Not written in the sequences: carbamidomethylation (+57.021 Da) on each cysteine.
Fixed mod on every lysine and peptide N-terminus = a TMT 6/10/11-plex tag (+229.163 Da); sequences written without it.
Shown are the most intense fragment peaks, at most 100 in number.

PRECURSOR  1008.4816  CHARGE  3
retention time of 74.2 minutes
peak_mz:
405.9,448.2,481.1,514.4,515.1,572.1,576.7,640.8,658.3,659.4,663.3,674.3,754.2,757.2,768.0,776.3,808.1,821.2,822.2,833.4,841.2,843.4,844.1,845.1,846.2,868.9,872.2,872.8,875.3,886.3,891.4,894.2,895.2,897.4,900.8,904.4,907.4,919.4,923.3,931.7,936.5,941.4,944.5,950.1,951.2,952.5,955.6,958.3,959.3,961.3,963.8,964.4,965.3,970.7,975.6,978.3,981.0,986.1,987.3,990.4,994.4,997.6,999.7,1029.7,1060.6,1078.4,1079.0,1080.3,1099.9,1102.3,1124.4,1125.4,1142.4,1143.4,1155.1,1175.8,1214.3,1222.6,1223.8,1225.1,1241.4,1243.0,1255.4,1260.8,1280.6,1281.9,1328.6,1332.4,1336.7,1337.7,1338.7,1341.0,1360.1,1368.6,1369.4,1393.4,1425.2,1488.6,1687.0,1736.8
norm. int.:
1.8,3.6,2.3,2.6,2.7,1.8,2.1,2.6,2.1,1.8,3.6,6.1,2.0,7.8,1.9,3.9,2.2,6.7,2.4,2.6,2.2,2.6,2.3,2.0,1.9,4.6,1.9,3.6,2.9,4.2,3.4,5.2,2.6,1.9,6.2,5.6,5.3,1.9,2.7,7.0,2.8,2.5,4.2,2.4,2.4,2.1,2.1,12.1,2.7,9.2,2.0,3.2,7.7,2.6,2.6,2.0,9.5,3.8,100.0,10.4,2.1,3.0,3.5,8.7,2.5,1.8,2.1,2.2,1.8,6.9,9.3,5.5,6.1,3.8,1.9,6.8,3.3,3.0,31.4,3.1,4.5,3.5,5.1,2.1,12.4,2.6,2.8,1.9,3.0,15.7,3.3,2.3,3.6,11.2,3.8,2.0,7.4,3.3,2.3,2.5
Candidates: {"ICCIGAGYVGGPTCSVIAHM[+15.9949]CPEIR": 0.99}
PTMs: oxidation on M20
Molecular formula: C124[13C]4H208N35[15N]O38S5
Monoisotopic mass: 3022.4158 Da
Matched intensity: 34%
Source protein: UDP-glucose 6-dehydrogenase (Ugdh, O70475)
Protein positions: 7-31
Protein's organism: Mus musculus
Observed mass: 3022.423 Da
What each peak is: 514.4: y4 | 674.3: y5 +C | 958.3: y7 +HM[+15.9949] | 1029.7: y8 +A | 1142.4: y9 +I | 1241.4: y10 +V | 1328.6: y11 +S | 1488.6: y12 +C | 900.8: y16^2+ | 1060.6: y19^2+ +GYV | 663.3: b3 +ICC | 776.3: b4 +I | 833.4: b5 +G | 904.4: b6 +A | 961.3: b7 +G | 1223.8: b9 +YV | 1280.6: b10 +G | 1337.7: b11 +G | 1368.6: b23^2+ | 1425.2: b24^2+ +I | 1124.4: b8 or y21^2+ | 959.3: y7 13C | 1143.4: y9 13C | 1338.7: b11 13C

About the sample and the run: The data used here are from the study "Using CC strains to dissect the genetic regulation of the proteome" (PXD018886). The sample was sourced from Mus musculus. Proteolysis was carried out with trypsin. Fragmentation by CID; spectra measured on Orbitrap Fusion Lumos. Fragment m/z values are accurate only to about 0.5.